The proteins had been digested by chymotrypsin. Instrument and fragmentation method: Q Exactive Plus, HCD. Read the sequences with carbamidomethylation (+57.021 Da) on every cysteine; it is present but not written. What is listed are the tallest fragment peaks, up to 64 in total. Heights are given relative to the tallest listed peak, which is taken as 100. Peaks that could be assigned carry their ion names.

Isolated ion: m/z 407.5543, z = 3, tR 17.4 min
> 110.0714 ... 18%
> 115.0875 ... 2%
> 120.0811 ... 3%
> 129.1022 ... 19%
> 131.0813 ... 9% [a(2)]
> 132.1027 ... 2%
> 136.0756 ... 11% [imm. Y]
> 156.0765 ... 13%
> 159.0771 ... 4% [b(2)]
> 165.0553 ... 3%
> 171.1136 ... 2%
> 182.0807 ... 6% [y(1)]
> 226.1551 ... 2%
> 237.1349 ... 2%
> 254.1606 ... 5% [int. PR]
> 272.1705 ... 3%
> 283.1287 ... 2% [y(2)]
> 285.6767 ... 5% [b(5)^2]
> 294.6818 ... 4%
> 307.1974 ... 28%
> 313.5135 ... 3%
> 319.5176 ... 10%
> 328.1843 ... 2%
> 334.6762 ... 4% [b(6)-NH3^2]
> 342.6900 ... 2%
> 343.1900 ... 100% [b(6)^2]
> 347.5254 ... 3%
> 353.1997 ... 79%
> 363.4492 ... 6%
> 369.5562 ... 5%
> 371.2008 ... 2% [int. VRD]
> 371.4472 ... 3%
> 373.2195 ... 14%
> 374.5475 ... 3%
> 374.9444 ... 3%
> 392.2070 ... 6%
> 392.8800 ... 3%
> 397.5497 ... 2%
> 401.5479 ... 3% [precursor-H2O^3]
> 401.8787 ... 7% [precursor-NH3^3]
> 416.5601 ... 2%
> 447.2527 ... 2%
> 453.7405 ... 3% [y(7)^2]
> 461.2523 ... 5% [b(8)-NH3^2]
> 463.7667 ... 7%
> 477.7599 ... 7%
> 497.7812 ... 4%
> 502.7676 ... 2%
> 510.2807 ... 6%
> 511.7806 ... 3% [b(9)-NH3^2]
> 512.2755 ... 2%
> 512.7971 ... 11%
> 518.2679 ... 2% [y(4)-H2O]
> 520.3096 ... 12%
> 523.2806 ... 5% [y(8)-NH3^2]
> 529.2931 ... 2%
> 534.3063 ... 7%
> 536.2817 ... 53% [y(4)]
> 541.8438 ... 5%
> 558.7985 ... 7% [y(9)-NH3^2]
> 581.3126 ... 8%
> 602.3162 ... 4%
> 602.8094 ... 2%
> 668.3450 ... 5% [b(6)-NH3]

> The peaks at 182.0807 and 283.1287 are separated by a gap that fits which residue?
The spacing of 101.0480 matches threonine (T), whose residue mass is 101.0477.

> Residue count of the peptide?
10 residues.

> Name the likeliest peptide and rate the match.
* SARVRDPRTY | confident

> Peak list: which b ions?
b2, b5 and b6.